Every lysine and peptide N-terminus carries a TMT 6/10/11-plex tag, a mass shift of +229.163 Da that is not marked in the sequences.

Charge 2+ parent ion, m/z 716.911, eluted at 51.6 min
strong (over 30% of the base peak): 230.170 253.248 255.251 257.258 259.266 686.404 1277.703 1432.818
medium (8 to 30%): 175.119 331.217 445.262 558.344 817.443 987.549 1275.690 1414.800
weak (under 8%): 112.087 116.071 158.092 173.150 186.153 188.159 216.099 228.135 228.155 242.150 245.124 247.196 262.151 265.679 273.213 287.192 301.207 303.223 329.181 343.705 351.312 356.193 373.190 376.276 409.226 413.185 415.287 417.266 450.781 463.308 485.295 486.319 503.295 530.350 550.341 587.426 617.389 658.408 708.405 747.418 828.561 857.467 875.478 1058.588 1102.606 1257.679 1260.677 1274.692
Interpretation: TNIQMIGAISR
Posterior probability: 99%
Also possible: none found
Modified residues: only the fixed ones
Formula: C58[13C]4H110N17[15N]O18S
Share of listed intensity explained: 40%
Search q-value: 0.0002
Protein: Cullin-associated NEDD8-dissociated protein 1 (KIW84_040019, A0A9D4X8W1)
Species: Pisum sativum
Annotation: 175.119 (y1+), 262.151 (y2+), 503.295 (y5+), 747.418 (y7+), 875.478 (y8+), 1102.606 (y10+), 331.217 (b1+), 445.262 (b2+), 558.344 (b3+), 686.404 (b4+), 817.443 (b5+), 987.549 (b7+), 1058.588 (b8+), 158.092 (y1-NH3+), 245.124 (y2-NH3+), 857.467 (y8-H2O+), 303.223 (a1+), 417.266 (a2+), 530.350 (a3+), 658.408 (a4+), 1432.818 (precursor+), 242.150 (int. IGA), 329.181 (int. GAIS), 356.193 (int. NIQ), 373.190 (int. IQM), 112.087 (Imm-R-NH3), 230.170 (whole tag)

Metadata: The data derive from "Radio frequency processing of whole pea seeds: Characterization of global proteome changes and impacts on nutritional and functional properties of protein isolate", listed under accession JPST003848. The specimen is from Lathyrus oleraceus subsp. oleraceus. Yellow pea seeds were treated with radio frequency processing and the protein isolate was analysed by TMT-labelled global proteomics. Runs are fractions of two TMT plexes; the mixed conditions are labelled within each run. Enzymatic digestion was performed using trypsin. Spectra were acquired on Q Exactive.